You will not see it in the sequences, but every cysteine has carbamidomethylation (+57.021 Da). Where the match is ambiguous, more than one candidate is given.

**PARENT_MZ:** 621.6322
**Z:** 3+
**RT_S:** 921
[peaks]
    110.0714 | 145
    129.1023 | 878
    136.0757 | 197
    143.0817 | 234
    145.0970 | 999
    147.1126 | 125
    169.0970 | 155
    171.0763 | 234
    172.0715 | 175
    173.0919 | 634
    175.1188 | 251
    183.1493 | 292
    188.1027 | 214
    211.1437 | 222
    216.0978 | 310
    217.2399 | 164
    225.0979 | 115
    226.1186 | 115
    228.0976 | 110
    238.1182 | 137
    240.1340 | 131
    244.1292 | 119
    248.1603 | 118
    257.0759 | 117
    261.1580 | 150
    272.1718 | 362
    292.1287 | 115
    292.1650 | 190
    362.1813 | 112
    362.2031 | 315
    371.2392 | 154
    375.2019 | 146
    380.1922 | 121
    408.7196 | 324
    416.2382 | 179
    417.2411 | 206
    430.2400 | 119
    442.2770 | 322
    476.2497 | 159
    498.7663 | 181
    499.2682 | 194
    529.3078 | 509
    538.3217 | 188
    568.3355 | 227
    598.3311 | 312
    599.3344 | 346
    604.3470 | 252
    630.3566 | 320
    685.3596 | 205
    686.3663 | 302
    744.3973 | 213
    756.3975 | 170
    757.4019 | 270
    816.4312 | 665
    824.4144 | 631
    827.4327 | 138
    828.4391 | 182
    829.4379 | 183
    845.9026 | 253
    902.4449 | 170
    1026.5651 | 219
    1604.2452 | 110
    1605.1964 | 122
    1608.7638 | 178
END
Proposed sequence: TATSSSHASTSTNTSAVPR
ID confidence: highly likely
Modifications: none | Chemical formula: C73H123N25O32 | Calculated mass: 1861.8766 Da | Intensity explained: 27% | Bonds covered: 8 of 18 | From protein: G2 mitotic-specific cyclin cdc13 (A0A0F7SNA9) | Neutral mass: 1861.875 Da | Order not fixed by the main ion series: T1-A2, T3-T12
Explained peaks: 175.12 [y1], 272.17 [y2], 371.24 [y3], 442.28 [y4], 529.31 [y5], 630.36 [y6], 744.40 [y7], 845.90 [y17++], 173.09 [b2], 827.43 [y8-H2O], 145.10 [a2], 110.07 [immonium H]

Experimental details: The sample was prepared from Phaffia rhodozyma. Experimental condition: strain: CBS 6938; material: cells; time: 12 h culture; extract: K-ε-GG ubiquitin remnant peptide enrichment. The proteins had been digested by trypsin. The spectra come from Q Exactive HF-X, and fragmentation was by HCD.